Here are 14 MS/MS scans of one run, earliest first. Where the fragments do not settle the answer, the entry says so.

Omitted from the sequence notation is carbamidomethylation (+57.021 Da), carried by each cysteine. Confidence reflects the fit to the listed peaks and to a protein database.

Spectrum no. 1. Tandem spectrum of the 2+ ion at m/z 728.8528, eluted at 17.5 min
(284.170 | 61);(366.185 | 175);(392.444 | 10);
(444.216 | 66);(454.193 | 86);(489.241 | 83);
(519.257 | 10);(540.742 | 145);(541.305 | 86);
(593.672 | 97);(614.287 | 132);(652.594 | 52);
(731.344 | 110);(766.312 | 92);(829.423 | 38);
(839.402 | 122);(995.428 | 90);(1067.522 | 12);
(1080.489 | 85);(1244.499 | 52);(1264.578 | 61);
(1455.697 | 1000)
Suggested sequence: no reliable match
Measured neutral mass: 1455.691 Da

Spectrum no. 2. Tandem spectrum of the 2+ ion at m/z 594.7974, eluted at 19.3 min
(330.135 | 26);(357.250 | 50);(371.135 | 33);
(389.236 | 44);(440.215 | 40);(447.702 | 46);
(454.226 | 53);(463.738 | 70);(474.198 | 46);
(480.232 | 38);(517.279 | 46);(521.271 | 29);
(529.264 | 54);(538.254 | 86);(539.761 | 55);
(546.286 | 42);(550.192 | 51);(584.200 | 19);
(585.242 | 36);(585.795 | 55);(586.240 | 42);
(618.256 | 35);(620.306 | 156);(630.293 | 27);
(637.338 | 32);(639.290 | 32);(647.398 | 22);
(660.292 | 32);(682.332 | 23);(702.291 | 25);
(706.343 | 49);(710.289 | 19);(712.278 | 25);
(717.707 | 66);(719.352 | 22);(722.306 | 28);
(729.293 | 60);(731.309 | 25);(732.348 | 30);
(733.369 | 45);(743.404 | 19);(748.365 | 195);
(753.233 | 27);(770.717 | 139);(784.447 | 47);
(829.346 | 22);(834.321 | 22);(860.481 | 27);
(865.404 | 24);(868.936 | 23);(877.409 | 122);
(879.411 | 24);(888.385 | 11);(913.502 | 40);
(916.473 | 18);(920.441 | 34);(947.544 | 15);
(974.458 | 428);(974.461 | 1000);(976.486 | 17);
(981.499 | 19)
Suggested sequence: LTPEQMDQVK
Chance of being right: 80%
Close rivals: something else, probability 20%
Measured neutral mass: 1187.580 Da
Annotation:
(330.135 | 26) "none";(357.250 | 50) "none";(371.135 | 33) "none";
(389.236 | 44) "none";(440.215 | 40) "none";(447.702 | 46) "none";
(454.226 | 53) "none";(463.738 | 70) "none";(474.198 | 46) "int(MDQV)";
(480.232 | 38) "none";(517.279 | 46) "none";(521.271 | 29) "none";
(529.264 | 54) "none";(538.254 | 86) "y9^2";(539.761 | 55) "none";
(546.286 | 42) "none";(550.192 | 51) "none";(584.200 | 19) "none";
(585.242 | 36) "none";(585.795 | 55) "precursor-H2O^2";(586.240 | 42) "none";
(618.256 | 35) "none";(620.306 | 156) "y5";(630.293 | 27) "none";
(637.338 | 32) "none";(639.290 | 32) "none";(647.398 | 22) "none";
(660.292 | 32) "none";(682.332 | 23) "none";(702.291 | 25) "none";
(706.343 | 49) "none";(710.289 | 19) "none";(712.278 | 25) "none";
(717.707 | 66) "none";(719.352 | 22) "none";(722.306 | 28) "none";
(729.293 | 60) "none";(731.309 | 25) "none";(732.348 | 30) "none";
(733.369 | 45) "none";(743.404 | 19) "none";(748.365 | 195) "y6";
(753.233 | 27) "none";(770.717 | 139) "none";(784.447 | 47) "none";
(829.346 | 22) "none";(834.321 | 22) "none";(860.481 | 27) "none";
(865.404 | 24) "none";(868.936 | 23) "none";(877.409 | 122) "y7";
(879.411 | 24) "none";(888.385 | 11) "none";(913.502 | 40) "none";
(916.473 | 18) "none";(920.441 | 34) "none";(947.544 | 15) "none";
(974.458 | 428) "none";(974.461 | 1000) "y8";(976.486 | 17) "none";
(981.499 | 19) "none"

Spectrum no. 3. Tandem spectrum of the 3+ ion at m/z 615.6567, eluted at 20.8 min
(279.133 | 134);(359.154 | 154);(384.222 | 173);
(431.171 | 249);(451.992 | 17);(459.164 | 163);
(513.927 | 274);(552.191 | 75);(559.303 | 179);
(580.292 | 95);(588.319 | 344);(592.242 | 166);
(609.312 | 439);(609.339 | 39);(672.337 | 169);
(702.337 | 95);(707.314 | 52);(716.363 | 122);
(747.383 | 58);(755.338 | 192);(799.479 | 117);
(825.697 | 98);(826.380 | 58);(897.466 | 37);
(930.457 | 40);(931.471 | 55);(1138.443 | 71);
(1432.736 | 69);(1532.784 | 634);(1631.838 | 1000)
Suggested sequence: NVVTGAEGPVPATARDYK
Chance of being right: 60%
Close rivals: something else, probability 40%
Measured neutral mass: 1843.948 Da
Annotation:
(279.133 | 134) "none";(359.154 | 154) "int(TGAE)";(384.222 | 173) "none";
(431.171 | 249) "none";(451.992 | 17) "none";(459.164 | 163) "none";
(513.927 | 274) "none";(552.191 | 75) "none";(559.303 | 179) "y10^2";
(580.292 | 95) "none";(588.319 | 344) "none";(592.242 | 166) "none";
(609.312 | 439) "none";(609.339 | 39) "none";(672.337 | 169) "none";
(702.337 | 95) "none";(707.314 | 52) "none";(716.363 | 122) "y14^2";
(747.383 | 58) "none";(755.338 | 192) "none";(799.479 | 117) "none";
(825.697 | 98) "none";(826.380 | 58) "none";(897.466 | 37) "none";
(930.457 | 40) "none";(931.471 | 55) "none";(1138.443 | 71) "none";
(1432.736 | 69) "none";(1532.784 | 634) "y15";(1631.838 | 1000) "y16"

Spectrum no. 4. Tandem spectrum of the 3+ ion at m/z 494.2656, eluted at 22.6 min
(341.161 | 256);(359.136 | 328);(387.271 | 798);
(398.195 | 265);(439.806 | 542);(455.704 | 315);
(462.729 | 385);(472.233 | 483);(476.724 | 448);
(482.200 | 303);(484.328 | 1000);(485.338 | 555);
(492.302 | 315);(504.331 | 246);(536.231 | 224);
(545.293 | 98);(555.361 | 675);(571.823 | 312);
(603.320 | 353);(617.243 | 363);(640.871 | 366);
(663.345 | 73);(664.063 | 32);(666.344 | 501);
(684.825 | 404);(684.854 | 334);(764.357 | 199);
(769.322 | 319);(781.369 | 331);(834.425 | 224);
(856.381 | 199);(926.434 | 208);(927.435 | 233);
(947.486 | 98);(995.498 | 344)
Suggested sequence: LYEKDYNAPVLR
Chance of being right: 90%
Molecular formula: C68H105N17O20
Calculated mass: 1479.7722 Da
Explained intensity: 27%
Bonds covered: 4 of 11
Measured neutral mass: 1479.775 Da
Residues whose order the peaks leave open: L1-K4, D5-N7, V10-R12
Annotation:
(341.161 | 256) "none";(359.136 | 328) "none";(387.271 | 798) "y3";
(398.195 | 265) "none";(439.806 | 542) "none";(455.704 | 315) "none";
(462.729 | 385) "none";(472.233 | 483) "none";(476.724 | 448) "none";
(482.200 | 303) "none";(484.328 | 1000) "y4";(485.338 | 555) "none";
(492.302 | 315) "none";(504.331 | 246) "none";(536.231 | 224) "int(YEKD)";
(545.293 | 98) "none";(555.361 | 675) "y5";(571.823 | 312) "none";
(603.320 | 353) "none";(617.243 | 363) "none";(640.871 | 366) "none";
(663.345 | 73) "none";(664.063 | 32) "none";(666.344 | 501) "none";
(684.825 | 404) "none";(684.854 | 334) "none";(764.357 | 199) "none";
(769.322 | 319) "none";(781.369 | 331) "none";(834.425 | 224) "none";
(856.381 | 199) "none";(926.434 | 208) "b7";(927.435 | 233) "b7 M+1";
(947.486 | 98) "y8";(995.498 | 344) "none"

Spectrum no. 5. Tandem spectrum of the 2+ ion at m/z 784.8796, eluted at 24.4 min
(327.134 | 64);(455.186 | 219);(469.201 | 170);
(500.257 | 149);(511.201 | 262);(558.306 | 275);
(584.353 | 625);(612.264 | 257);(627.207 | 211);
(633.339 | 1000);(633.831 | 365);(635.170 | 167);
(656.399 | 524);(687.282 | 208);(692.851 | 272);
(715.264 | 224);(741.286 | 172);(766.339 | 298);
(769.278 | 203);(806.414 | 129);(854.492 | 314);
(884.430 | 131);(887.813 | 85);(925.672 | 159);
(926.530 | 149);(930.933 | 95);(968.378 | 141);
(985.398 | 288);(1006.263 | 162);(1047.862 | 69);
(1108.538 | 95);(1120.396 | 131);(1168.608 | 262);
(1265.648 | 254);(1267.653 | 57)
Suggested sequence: (ac)-M(ox)NPDQAAQAAQLPR
Chance of being right: 90%
Molecular formula: C64H105N21O23S
Calculated mass: 1567.7413 Da
Explained intensity: 48%
Bonds covered: 4 of 13
Measured neutral mass: 1567.745 Da
Residues whose order the peaks leave open: M1-N2, D4-A6, A7-A9, A10-R14
Annotation:
(327.134 | 64) "none";(455.186 | 219) "int(NPDQ)";(469.201 | 170) "none";
(500.257 | 149) "none";(511.201 | 262) "none";(558.306 | 275) "none";
(584.353 | 625) "y5";(612.264 | 257) "none";(627.207 | 211) "b5-NH3";
(633.339 | 1000) "y12^2";(633.831 | 365) "none";(635.170 | 167) "none";
(656.399 | 524) "none";(687.282 | 208) "a6";(692.851 | 272) "none";
(715.264 | 224) "b6";(741.286 | 172) "none";(766.339 | 298) "none";
(769.278 | 203) "b7-NH3";(806.414 | 129) "none";(854.492 | 314) "y8";
(884.430 | 131) "none";(887.813 | 85) "none";(925.672 | 159) "none";
(926.530 | 149) "none";(930.933 | 95) "none";(968.378 | 141) "b9-NH3";
(985.398 | 288) "b9";(1006.263 | 162) "none";(1047.862 | 69) "none";
(1108.538 | 95) "none";(1120.396 | 131) "none";(1168.608 | 262) "y11";
(1265.648 | 254) "y12";(1267.653 | 57) "none"

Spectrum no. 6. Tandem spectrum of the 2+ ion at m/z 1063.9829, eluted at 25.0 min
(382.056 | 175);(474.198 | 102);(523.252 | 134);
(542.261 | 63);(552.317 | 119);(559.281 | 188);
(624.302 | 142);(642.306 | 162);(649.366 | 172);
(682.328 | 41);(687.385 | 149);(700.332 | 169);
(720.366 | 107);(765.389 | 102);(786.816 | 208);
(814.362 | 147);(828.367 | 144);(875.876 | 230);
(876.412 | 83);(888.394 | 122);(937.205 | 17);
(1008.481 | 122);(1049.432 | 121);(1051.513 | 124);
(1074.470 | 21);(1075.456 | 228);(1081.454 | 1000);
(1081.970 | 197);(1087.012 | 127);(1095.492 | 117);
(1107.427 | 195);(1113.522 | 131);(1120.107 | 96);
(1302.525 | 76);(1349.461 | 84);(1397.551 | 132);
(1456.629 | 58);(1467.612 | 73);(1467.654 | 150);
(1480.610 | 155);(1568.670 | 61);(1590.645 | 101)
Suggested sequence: GLSTEATGEGESEDDPTYLR
Chance of being right: 90%
Molecular formula: C87H135N23O39
Calculated mass: 2125.9288 Da
Explained intensity: 23%
Bonds covered: 6 of 19
Measured neutral mass: 2125.951 Da
Residues whose order the peaks leave open: G1-A6, G8-E11, E13-D15, T17-R20
Annotation:
(382.056 | 175) "none";(474.198 | 102) "none";(523.252 | 134) "none";
(542.261 | 63) "none";(552.317 | 119) "y4";(559.281 | 188) "b6";
(624.302 | 142) "none";(642.306 | 162) "b7-H2O";(649.366 | 172) "y5";
(682.328 | 41) "none";(687.385 | 149) "none";(700.332 | 169) "none";
(720.366 | 107) "none";(765.389 | 102) "none";(786.816 | 208) "none";
(814.362 | 147) "none";(828.367 | 144) "b9-H2O";(875.876 | 230) "y16-H2O^2";
(876.412 | 83) "none";(888.394 | 122) "none";(937.205 | 17) "none";
(1008.481 | 122) "y8";(1049.432 | 121) "none";(1051.513 | 124) "none";
(1074.470 | 21) "none";(1075.456 | 228) "none";(1081.454 | 1000) "none";
(1081.970 | 197) "none";(1087.012 | 127) "none";(1095.492 | 117) "y9";
(1107.427 | 195) "none";(1113.522 | 131) "none";(1120.107 | 96) "none";
(1302.525 | 76) "none";(1349.461 | 84) "none";(1397.551 | 132) "none";
(1456.629 | 58) "none";(1467.612 | 73) "y13";(1467.654 | 150) "none";
(1480.610 | 155) "none";(1568.670 | 61) "y14";(1590.645 | 101) "none"

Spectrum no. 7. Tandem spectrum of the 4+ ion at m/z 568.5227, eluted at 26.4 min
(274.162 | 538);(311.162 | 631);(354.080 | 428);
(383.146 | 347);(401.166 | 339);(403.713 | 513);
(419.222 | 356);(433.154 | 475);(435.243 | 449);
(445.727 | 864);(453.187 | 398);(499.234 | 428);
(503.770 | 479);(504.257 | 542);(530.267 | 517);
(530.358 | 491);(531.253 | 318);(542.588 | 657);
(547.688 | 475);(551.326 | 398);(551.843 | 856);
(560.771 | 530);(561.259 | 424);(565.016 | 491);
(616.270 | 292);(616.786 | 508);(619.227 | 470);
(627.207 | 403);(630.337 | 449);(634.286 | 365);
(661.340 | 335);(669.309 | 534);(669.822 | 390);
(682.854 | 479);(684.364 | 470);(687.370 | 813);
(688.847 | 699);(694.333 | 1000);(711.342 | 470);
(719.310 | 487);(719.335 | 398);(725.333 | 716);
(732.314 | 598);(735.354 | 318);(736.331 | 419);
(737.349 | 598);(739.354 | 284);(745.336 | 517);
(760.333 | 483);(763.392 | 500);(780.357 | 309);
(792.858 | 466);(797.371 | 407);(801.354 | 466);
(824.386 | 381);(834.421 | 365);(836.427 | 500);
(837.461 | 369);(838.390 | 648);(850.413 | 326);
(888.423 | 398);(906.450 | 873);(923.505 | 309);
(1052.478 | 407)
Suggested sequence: VCKEIGFTSEDVGLDADKCK
Chance of being right: 90%
Molecular formula: C95H155N25O35S2
Calculated mass: 2270.0559 Da
Explained intensity: 21%
Bonds covered: 8 of 19
Measured neutral mass: 2270.062 Da
Residues whose order the peaks leave open: V1-I5, T8-E10, D11-V12, G13-L14, A16-D17, K18-K20
Annotation:
(274.162 | 538) "none";(311.162 | 631) "y5^2";(354.080 | 428) "none";
(383.146 | 347) "none";(401.166 | 339) "none";(403.713 | 513) "none";
(419.222 | 356) "none";(433.154 | 475) "none";(435.243 | 449) "y3";
(445.727 | 864) "none";(453.187 | 398) "none";(499.234 | 428) "b4-H2O";
(503.770 | 479) "none";(504.257 | 542) "none";(530.267 | 517) "none";
(530.358 | 491) "none";(531.253 | 318) "none";(542.588 | 657) "none";
(547.688 | 475) "none";(551.326 | 398) "none";(551.843 | 856) "none";
(560.771 | 530) "y10^2";(561.259 | 424) "none";(565.016 | 491) "none";
(616.270 | 292) "none";(616.786 | 508) "y11-NH3^2";(619.227 | 470) "none";
(627.207 | 403) "none";(630.337 | 449) "b5";(634.286 | 365) "none";
(661.340 | 335) "none";(669.309 | 534) "none";(669.822 | 390) "none";
(682.854 | 479) "none";(684.364 | 470) "none";(687.370 | 813) "none";
(688.847 | 699) "none";(694.333 | 1000) "none";(711.342 | 470) "none";
(719.310 | 487) "y6-NH3";(719.335 | 398) "y13^2";(725.333 | 716) "none";
(732.314 | 598) "none";(735.354 | 318) "none";(736.331 | 419) "y6";
(737.349 | 598) "none";(739.354 | 284) "none";(745.336 | 517) "none";
(760.333 | 483) "none";(763.392 | 500) "none";(780.357 | 309) "none";
(792.858 | 466) "y14^2";(797.371 | 407) "none";(801.354 | 466) "none";
(824.386 | 381) "none";(834.421 | 365) "b7";(836.427 | 500) "none";
(837.461 | 369) "none";(838.390 | 648) "none";(850.413 | 326) "none";
(888.423 | 398) "y8-H2O";(906.450 | 873) "y8";(923.505 | 309) "none";
(1052.478 | 407) "none"

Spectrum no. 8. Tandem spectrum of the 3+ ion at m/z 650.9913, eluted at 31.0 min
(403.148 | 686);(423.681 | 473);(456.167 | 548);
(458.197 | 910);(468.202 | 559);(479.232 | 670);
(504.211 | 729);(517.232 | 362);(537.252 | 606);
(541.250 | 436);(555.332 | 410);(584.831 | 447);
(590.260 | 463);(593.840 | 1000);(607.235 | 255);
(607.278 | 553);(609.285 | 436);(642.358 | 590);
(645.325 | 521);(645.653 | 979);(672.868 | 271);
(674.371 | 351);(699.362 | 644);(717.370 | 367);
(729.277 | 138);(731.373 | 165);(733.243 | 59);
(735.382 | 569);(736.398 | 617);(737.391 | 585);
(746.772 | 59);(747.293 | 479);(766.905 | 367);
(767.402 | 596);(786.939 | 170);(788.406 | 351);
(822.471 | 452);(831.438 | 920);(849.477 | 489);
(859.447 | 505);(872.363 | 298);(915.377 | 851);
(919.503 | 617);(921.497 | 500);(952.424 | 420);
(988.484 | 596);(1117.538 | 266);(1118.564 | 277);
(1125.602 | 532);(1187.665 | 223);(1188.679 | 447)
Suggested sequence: QYEADSAPAVALKATMER
Chance of being right: 90%
Molecular formula: C83H135N23O29S
Calculated mass: 1949.9517 Da
Explained intensity: 31%
Bonds covered: 4 of 17
Measured neutral mass: 1949.952 Da
Residues whose order the peaks leave open: Q1-D5, S6-A7, P8-V10, A11-L12, K13-R18
Annotation:
(403.148 | 686) "int(EADS)";(423.681 | 473) "none";(456.167 | 548) "none";
(458.197 | 910) "none";(468.202 | 559) "none";(479.232 | 670) "none";
(504.211 | 729) "none";(517.232 | 362) "none";(537.252 | 606) "none";
(541.250 | 436) "none";(555.332 | 410) "none";(584.831 | 447) "y11-H2O^2";
(590.260 | 463) "y5-NH3";(593.840 | 1000) "y11^2";(607.235 | 255) "b5";
(607.278 | 553) "none";(609.285 | 436) "none";(642.358 | 590) "none";
(645.325 | 521) "none";(645.653 | 979) "none";(672.868 | 271) "y13^2";
(674.371 | 351) "none";(699.362 | 644) "b14-H2O^2";(717.370 | 367) "y6-H2O";
(729.277 | 138) "none";(731.373 | 165) "none";(733.243 | 59) "none";
(735.382 | 569) "y6";(736.398 | 617) "none";(737.391 | 585) "none";
(746.772 | 59) "none";(747.293 | 479) "b7-H2O";(766.905 | 367) "none";
(767.402 | 596) "none";(786.939 | 170) "none";(788.406 | 351) "none";
(822.471 | 452) "none";(831.438 | 920) "y7-NH3";(849.477 | 489) "none";
(859.447 | 505) "none";(872.363 | 298) "none";(915.377 | 851) "b9-H2O";
(919.503 | 617) "y8";(921.497 | 500) "none";(952.424 | 420) "none";
(988.484 | 596) "none";(1117.538 | 266) "none";(1118.564 | 277) "none";
(1125.602 | 532) "none";(1187.665 | 223) "none";(1188.679 | 447) "none"

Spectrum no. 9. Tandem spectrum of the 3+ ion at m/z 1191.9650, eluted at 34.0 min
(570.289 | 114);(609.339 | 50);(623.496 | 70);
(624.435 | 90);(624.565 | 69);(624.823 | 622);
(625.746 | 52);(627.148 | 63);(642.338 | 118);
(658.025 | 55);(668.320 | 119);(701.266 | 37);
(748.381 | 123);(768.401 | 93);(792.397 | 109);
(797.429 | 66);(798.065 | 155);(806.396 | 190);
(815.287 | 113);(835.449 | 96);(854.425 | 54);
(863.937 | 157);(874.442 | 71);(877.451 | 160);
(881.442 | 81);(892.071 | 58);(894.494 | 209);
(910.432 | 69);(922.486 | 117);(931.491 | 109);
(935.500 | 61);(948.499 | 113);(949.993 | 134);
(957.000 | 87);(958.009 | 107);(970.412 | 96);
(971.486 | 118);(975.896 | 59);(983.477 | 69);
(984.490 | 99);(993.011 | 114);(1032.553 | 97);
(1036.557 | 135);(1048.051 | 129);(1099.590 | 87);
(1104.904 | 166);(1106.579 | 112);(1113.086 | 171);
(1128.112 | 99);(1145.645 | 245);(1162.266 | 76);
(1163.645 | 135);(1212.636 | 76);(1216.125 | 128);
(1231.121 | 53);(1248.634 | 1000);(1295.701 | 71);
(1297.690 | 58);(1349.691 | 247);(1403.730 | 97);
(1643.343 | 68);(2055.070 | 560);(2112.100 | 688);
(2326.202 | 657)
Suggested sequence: LTPEQAHALALGPQSGQAAAAAGITPPASQGPAEAAPR
Chance of being right: 60%
Close rivals: something else, probability 40%
Measured neutral mass: 3572.873 Da
Annotation:
(570.289 | 114) "none";(609.339 | 50) "none";(623.496 | 70) "none";
(624.435 | 90) "none";(624.565 | 69) "none";(624.823 | 622) "y13^2";
(625.746 | 52) "none";(627.148 | 63) "none";(642.338 | 118) "none";
(658.025 | 55) "none";(668.320 | 119) "none";(701.266 | 37) "none";
(748.381 | 123) "none";(768.401 | 93) "y8";(792.397 | 109) "none";
(797.429 | 66) "none";(798.065 | 155) "none";(806.396 | 190) "none";
(815.287 | 113) "none";(835.449 | 96) "none";(854.425 | 54) "none";
(863.937 | 157) "none";(874.442 | 71) "none";(877.451 | 160) "b18-NH3^2";
(881.442 | 81) "none";(892.071 | 58) "none";(894.494 | 209) "none";
(910.432 | 69) "none";(922.486 | 117) "none";(931.491 | 109) "none";
(935.500 | 61) "none";(948.499 | 113) "b20-NH3^2";(949.993 | 134) "none";
(957.000 | 87) "b20^2";(958.009 | 107) "none";(970.412 | 96) "none";
(971.486 | 118) "none";(975.896 | 59) "none";(983.477 | 69) "y10";
(984.490 | 99) "none";(993.011 | 114) "y22-H2O^2";(1032.553 | 97) "b10";
(1036.557 | 135) "none";(1048.051 | 129) "b23-NH3^2";(1099.590 | 87) "none";
(1104.904 | 166) "none";(1106.579 | 112) "none";(1113.086 | 171) "b24^2";
(1128.112 | 99) "none";(1145.645 | 245) "b11";(1162.266 | 76) "none";
(1163.645 | 135) "none";(1212.636 | 76) "none";(1216.125 | 128) "none";
(1231.121 | 53) "none";(1248.634 | 1000) "y13";(1295.701 | 71) "none";
(1297.690 | 58) "none";(1349.691 | 247) "y14";(1403.730 | 97) "b30^2";
(1643.343 | 68) "b36-NH3^2";(2055.070 | 560) "b22";(2112.100 | 688) "b23";
(2326.202 | 657) "b25"

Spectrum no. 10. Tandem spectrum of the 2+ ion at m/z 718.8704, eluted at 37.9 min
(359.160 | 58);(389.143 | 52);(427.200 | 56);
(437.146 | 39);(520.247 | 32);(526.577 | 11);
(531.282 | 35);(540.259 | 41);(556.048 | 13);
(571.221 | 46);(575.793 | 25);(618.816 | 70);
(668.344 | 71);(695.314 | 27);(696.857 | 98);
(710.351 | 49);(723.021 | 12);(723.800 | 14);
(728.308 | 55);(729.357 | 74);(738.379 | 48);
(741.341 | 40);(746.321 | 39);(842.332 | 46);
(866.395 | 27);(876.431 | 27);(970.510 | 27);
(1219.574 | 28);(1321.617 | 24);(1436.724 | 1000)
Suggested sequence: no peptide assigned
Measured neutral mass: 1435.726 Da

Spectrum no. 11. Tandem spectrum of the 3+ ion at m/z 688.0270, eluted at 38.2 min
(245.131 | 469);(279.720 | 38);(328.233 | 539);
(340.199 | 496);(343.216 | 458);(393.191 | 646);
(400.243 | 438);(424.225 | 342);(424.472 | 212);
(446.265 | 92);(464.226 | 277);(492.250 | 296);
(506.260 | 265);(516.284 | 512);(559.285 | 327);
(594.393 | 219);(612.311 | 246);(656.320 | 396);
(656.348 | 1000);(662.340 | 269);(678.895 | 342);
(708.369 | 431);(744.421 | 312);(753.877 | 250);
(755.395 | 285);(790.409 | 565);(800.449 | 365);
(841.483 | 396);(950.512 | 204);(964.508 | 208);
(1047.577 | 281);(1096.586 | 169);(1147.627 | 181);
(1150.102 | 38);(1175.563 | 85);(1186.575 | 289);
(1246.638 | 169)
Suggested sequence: QALTAAFLAPDAHVPDTPAR
Chance of being right: 90%
Molecular formula: C92H144N26O28
Calculated mass: 2061.0643 Da
Explained intensity: 17%
Bonds covered: 6 of 19
Measured neutral mass: 2061.059 Da
Residues whose order the peaks leave open: Q1-A6, F7-L8, P10-H13, D16-R20
Annotation:
(245.131 | 469) "none";(279.720 | 38) "none";(328.233 | 539) "none";
(340.199 | 496) "none";(343.216 | 458) "none";(393.191 | 646) "none";
(400.243 | 438) "none";(424.225 | 342) "none";(424.472 | 212) "none";
(446.265 | 92) "none";(464.226 | 277) "none";(492.250 | 296) "none";
(506.260 | 265) "none";(516.284 | 512) "none";(559.285 | 327) "y5";
(594.393 | 219) "none";(612.311 | 246) "none";(656.320 | 396) "none";
(656.348 | 1000) "y6";(662.340 | 269) "none";(678.895 | 342) "none";
(708.369 | 431) "none";(744.421 | 312) "none";(753.877 | 250) "y14^2";
(755.395 | 285) "y7";(790.409 | 565) "none";(800.449 | 365) "none";
(841.483 | 396) "none";(950.512 | 204) "none";(964.508 | 208) "none";
(1047.577 | 281) "none";(1096.586 | 169) "none";(1147.627 | 181) "none";
(1150.102 | 38) "none";(1175.563 | 85) "y11";(1186.575 | 289) "none";
(1246.638 | 169) "y12"

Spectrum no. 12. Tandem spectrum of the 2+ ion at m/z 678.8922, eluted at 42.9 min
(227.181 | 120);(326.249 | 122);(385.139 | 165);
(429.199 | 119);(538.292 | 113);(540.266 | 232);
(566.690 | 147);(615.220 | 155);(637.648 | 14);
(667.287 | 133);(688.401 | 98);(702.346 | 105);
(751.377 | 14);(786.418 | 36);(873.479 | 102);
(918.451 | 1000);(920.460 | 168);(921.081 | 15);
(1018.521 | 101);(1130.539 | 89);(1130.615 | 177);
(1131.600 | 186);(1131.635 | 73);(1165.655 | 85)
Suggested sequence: unknown
Measured neutral mass: 1355.770 Da

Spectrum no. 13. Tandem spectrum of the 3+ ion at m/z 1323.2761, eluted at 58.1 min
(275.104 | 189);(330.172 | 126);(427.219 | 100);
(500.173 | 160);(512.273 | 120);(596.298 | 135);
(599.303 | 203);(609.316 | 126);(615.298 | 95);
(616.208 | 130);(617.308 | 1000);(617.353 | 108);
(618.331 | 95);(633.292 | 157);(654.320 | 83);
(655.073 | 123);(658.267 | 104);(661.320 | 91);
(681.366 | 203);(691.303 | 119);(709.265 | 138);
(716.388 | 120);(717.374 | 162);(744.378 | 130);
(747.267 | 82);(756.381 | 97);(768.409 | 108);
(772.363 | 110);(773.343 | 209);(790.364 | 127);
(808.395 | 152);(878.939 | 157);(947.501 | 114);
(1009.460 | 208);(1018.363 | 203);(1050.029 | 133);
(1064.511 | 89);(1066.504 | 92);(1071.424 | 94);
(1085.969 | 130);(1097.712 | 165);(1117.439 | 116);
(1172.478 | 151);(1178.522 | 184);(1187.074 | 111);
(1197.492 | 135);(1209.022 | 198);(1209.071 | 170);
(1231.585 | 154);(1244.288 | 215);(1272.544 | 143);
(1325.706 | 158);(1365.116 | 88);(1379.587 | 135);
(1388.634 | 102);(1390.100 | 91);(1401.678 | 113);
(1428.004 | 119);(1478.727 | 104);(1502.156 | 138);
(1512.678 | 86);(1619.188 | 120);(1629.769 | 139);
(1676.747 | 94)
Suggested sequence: unassigned
Measured neutral mass: 3966.806 Da

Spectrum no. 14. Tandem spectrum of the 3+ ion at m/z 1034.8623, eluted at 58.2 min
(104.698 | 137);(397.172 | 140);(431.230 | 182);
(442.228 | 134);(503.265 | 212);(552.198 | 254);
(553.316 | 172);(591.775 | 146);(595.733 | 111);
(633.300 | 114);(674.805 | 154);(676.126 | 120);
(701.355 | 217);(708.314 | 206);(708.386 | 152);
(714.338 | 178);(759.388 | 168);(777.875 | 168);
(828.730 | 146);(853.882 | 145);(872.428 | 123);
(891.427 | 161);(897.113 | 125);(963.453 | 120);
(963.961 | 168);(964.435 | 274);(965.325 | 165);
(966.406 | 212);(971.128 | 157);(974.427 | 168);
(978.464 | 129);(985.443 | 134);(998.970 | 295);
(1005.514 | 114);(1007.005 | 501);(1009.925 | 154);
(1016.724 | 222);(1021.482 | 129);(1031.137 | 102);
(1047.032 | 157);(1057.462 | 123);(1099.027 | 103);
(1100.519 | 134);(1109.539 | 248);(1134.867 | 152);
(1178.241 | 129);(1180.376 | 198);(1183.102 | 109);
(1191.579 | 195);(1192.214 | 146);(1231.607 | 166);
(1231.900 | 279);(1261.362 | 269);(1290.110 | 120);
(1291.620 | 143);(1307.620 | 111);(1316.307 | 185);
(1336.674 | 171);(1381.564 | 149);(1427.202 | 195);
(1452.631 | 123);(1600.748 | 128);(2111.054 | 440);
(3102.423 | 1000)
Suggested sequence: none found
Measured neutral mass: 3101.565 Da

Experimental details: The analysed material came from Chlamydomonas reinhardtii. Recorded for this sample: material: purified mitochondria; extract: immunoprecipitation eluate. Proteolytic enzyme: trypsin. Recorded on Q Exactive.